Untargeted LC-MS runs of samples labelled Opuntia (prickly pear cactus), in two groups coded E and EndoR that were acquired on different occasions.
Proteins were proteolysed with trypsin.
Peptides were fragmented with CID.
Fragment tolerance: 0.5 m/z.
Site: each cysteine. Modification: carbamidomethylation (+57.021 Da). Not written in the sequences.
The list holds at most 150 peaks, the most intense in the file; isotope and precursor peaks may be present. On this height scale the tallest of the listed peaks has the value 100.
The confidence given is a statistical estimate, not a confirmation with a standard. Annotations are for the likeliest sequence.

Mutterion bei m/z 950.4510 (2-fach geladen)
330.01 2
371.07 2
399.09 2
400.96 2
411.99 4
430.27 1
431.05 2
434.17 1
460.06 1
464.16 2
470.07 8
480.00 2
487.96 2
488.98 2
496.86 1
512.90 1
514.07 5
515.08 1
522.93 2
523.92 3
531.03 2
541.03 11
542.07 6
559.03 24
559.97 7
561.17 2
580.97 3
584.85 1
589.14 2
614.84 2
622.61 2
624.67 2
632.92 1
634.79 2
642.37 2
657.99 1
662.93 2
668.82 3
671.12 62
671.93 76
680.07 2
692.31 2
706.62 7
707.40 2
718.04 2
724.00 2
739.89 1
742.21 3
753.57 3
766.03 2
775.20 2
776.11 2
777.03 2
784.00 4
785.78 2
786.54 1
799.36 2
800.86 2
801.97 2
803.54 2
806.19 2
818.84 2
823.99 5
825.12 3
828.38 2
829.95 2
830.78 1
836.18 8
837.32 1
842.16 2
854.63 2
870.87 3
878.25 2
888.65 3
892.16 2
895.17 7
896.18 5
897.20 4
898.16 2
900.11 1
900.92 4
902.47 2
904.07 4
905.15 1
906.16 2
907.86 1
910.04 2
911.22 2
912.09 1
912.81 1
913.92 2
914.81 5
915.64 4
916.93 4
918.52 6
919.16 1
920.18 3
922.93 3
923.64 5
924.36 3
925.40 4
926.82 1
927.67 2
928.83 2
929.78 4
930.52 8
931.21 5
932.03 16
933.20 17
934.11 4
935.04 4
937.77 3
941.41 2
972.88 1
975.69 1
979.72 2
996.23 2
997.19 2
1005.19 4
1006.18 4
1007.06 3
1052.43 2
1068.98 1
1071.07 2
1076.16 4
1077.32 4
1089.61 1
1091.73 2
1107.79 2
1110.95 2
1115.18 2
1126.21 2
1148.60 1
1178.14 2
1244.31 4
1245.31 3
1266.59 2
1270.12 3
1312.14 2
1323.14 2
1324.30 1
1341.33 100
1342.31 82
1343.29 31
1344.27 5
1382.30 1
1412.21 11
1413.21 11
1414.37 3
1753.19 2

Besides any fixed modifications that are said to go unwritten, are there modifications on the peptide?
No, none.

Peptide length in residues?
The peptide is 21 residues long.

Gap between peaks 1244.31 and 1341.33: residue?
The residue mass of proline (P) is 97.05, which matches the gap of 97.02.

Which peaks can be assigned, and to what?
y7 = 589.14, y9 = 775.20, y10 = 904.07, y11 = 1005.19, y12 = 1076.16, y14 = 1244.31, y14^2+ = 622.61, y15 = 1341.33, y15^2+ = 671.12, y16 = 1412.21, y16^2+ = 706.62, y17^2+ = 742.21, y18^2+ = 785.78, y20^2+ = 914.81, b6 = 559.03, b9 = 823.99, b10 = 895.17, b11 = 996.23, b5-18 = 470.07, b6-18 = 541.03, b6 M+1 = 559.97, y9 M+1 = 776.11, b9 M+1 = 825.12, b10 M+1 = 896.18, y10 M+1 = 905.15, b11 M+1 = 997.19, y14 M+1 = 1245.31, y15 M+1 = 1342.31

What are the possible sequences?
AEESAAPPAATEGEASAAAAK
Conf.: 99%

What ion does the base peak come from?
The annotation at m/z 1341.33 is y15, which stands for the last 15 residues (PPAATEGEASAAAAK), charge 1+.